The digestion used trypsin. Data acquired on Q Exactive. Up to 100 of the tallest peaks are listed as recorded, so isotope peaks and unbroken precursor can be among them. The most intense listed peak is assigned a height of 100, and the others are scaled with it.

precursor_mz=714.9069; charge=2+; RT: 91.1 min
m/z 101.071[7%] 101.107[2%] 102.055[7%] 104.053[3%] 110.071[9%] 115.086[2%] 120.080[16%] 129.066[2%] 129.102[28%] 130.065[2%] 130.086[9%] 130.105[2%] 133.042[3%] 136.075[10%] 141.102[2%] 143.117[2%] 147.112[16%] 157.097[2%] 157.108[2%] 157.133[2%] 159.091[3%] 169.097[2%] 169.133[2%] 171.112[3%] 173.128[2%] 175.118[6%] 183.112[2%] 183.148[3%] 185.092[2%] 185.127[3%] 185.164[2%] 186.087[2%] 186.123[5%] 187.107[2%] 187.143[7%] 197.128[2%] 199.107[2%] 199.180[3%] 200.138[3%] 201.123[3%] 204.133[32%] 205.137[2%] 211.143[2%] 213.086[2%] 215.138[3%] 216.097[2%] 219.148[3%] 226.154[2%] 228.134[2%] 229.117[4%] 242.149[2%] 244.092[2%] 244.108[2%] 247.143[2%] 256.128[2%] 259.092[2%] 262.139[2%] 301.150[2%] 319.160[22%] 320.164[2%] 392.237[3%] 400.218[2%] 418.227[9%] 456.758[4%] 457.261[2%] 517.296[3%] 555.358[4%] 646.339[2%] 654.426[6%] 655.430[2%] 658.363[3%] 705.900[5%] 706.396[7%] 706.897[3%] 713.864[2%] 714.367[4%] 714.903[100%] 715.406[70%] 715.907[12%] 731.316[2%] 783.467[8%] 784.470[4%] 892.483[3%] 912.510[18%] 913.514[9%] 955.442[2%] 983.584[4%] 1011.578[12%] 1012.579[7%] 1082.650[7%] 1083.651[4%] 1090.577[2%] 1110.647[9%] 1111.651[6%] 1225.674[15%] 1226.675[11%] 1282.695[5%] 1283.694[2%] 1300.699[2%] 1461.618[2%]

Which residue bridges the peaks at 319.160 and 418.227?
With a residue mass of 99.068, valine (V) matches the gap of 99.067.

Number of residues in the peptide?
Peptide length = 13 residues.

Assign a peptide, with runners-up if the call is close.
RVVTVVEEVVDGK (99%)

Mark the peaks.
147.112  y1
204.133  y2
319.160  y3
418.227  y4
517.296  y5
646.339  y6
555.358  b5
654.426  b6
783.467  b7
392.237  b7²⁺
912.510  b8
456.758  b8²⁺
1011.578  b9
1110.647  b10
1225.674  b11
1282.695  b12
129.102  y1-H2O
130.086  y1-NH3
186.123  y2-H2O
187.107  y2-NH3
301.150  y3-H2O
400.218  y4-H2O
983.584  a9
1082.650  a10
705.900  p-H2O²⁺
706.396  p-NH3²⁺
714.903  p²⁺
173.128  int(VT-CO)
183.112  int(VT-H2O)
201.123  int(VT)
229.117  int(VE)
259.092  int(EE)
101.107  imm. K
102.055  imm. E
130.105  y1-H2O 13C
205.137  y2 13C
320.164  y3 13C
457.261  b8²⁺ 13C
655.430  b6 13C
706.897  p-NH3²⁺ 13C
715.406  p²⁺ 13C
715.907  p²⁺ 13C2
784.470  b7 13C
913.514  b8 13C
1012.579  b9 13C
1083.651  a10 13C
1111.651  b10 13C
1226.675  b11 13C
1283.694  b12 13C

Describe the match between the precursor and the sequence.
The m/z calculates to 714.9065, so the error is +0.6 ppm.

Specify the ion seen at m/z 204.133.
Ion y2 is the peak at m/z 204.133: the last 2 residues (GK), charge 1+.

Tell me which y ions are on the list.
y1, y2, y3, y4, y5 and y6.

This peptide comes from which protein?
Keratin, type I cytoskeletal 13-like (LOC115575999, A0A671WDD1), residues 426 to 438.